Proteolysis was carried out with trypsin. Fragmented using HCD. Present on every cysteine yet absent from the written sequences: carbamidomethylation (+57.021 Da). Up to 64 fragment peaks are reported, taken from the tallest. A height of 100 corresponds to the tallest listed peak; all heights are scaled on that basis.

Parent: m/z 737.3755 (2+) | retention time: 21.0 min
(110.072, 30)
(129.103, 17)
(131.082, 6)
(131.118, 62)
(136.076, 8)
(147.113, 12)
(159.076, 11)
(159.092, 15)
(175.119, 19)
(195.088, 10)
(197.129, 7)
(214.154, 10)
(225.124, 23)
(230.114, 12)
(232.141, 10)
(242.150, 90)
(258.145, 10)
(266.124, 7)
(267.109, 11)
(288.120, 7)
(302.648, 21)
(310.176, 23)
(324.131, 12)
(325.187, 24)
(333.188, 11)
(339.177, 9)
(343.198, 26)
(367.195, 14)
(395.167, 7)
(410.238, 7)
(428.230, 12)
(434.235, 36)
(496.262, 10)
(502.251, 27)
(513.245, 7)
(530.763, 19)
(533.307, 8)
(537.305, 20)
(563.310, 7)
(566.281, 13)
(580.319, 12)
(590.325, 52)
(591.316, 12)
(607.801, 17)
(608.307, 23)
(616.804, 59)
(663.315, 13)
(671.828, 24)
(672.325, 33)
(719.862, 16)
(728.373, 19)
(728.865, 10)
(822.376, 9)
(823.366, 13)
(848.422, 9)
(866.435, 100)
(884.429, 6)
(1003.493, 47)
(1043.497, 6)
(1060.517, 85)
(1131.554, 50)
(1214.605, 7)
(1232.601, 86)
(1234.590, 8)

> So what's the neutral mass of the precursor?
M = (m/z − 1.00728) × 2 = 1472.736 Da.

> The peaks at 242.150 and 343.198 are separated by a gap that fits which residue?
Delta = 101.048; match: threonine (T) (residue mass 101.048).

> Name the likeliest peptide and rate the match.
- LQTAGHEFGVTTGR 99%

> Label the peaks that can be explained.
110.072 -> immonium H; 131.082 -> int TG-CO; 159.076 -> int TG; 175.119 -> y1; 195.088 -> int GH; 214.154 -> a2; 225.124 -> b2-NH3; 230.114 -> int QT; 232.141 -> y2; 242.150 -> b2; 258.145 -> int GVT; 266.124 -> int AGH; 267.109 -> int HE; 324.131 -> int GHE; 325.187 -> b3-H2O; 333.188 -> y3; 343.198 -> b3; 395.167 -> int AGHE; 434.235 -> y4; 502.251 -> y9^2; 530.763 -> y10^2; 533.307 -> y5; 566.281 -> y11^2; 590.325 -> y6; 607.801 -> y12-H2O^2; 608.307 -> y12-H2O^2 iso1; 616.804 -> y12^2; 671.828 -> y13-H2O^2; 672.325 -> y13-NH3^2; 728.373 -> precursor-H2O^2; 728.865 -> precursor-NH3^2; 848.422 -> y8-H2O; 866.435 -> y8; 884.429 -> b8; 1003.493 -> y9; 1043.497 -> y10-NH3; 1060.517 -> y10; 1131.554 -> y11; 1232.601 -> y12

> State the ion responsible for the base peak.
What appears at m/z 866.435 is y8, namely the last 8 residues (EFGVTTGR), charge 1+.

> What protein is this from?
Adenylosuccinate synthetase (EmuJ_001056900, A0A068YL28), residues 281 to 294.

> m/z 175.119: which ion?
The signal at m/z 175.119 is annotated y1: the last residue (R), charge 1+.